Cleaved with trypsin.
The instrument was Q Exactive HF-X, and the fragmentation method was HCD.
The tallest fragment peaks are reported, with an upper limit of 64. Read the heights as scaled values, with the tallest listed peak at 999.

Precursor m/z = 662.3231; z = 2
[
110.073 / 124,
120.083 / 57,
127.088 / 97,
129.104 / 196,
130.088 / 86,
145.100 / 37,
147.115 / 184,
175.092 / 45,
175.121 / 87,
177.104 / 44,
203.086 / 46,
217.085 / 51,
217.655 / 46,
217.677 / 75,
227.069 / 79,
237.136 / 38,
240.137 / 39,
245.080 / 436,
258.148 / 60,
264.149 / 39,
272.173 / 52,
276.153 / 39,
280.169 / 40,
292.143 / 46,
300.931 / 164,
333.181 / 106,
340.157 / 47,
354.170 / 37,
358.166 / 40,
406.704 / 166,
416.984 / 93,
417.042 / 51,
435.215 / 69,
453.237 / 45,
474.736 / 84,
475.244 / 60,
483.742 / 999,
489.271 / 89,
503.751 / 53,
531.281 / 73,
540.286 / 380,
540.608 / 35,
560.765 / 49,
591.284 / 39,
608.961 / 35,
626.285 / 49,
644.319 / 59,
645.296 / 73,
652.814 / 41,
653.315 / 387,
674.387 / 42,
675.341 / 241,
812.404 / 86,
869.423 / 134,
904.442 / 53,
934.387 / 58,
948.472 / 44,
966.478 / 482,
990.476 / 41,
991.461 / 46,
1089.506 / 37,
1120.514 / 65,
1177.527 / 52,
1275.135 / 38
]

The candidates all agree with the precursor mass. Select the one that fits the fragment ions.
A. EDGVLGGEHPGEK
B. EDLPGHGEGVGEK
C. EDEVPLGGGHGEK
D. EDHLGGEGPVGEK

B, EDLPGHGEGVGEK. Matched b and y ion counts: 7 for A, 15 for B, 7 for C and 7 for D.

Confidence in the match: almost certain
Annotation: imm(H) = 110.073, y1-18 = 129.104, y1-17 = 130.088, y1 = 147.115, a2 = 217.085, b2-18 = 227.069, b2 = 245.080, y2-18 = 258.148, internal-PGH = 292.143, y3 = 333.181, b3-18 = 340.157, b3 = 358.166, y8^2+ = 406.704, y9^2+ = 435.215, y10-18^2+ = 474.736, y10^2+ = 483.742, y5 = 489.271, y11-18^2+ = 531.281, y11^2+ = 540.286, precursor-18^2+ = 653.315, y7 = 675.341, y8 = 812.404, y9 = 869.423, y10-18 = 948.472, y10 = 966.478, b10 = 991.461, b12 = 1177.527